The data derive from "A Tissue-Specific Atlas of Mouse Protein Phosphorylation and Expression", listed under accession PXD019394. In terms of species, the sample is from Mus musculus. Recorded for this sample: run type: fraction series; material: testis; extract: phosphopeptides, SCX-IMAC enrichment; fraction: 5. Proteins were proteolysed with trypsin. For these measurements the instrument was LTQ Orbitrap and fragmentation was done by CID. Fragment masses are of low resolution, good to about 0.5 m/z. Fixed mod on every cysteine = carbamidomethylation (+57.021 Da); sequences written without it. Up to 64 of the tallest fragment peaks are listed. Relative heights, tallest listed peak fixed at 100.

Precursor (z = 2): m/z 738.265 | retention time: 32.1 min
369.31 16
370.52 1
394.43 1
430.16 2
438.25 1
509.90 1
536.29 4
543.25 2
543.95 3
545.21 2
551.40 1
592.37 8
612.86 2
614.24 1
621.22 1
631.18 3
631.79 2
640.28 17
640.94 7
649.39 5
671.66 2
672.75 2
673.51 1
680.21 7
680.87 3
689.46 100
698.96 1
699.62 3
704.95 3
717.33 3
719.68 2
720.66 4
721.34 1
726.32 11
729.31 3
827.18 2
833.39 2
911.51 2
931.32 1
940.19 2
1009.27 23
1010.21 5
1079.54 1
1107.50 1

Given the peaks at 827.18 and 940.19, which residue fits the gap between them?
With a residue mass of 113.08, leucine or isoleucine (L/I) matches the gap of 113.01.

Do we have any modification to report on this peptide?
Yes; phosphorylation on S5 and phosphorylation on S8.

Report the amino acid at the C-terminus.
R (arginine).

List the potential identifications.
YEHDS[+79.9663]DLS[+79.9663]PPR (very strong, 99%)

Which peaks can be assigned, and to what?
ion	m/z
p-H3PO4++	689.46
b8-H3PO4+	1009.27
y3+	369.31
y9++	592.37
y5+	649.39
b8-H3PO4+ 13C	1010.21
y4+	536.29
b6-H3PO4+	729.31
b6+	827.18
b7+	940.19
y7-H3PO4+	833.39
b5-H3PO4+	614.24
y5-H3PO4+	551.40
y4-H3PO4+	438.25

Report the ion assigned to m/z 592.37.
m/z 592.37 is due to y9++, that is, the last 9 residues (HDSDLSPPR), charge 2+.

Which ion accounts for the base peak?
The ion p-H3PO4++ gives the peak at m/z 689.46; it corresponds to the whole peptide after loss of phosphoric acid.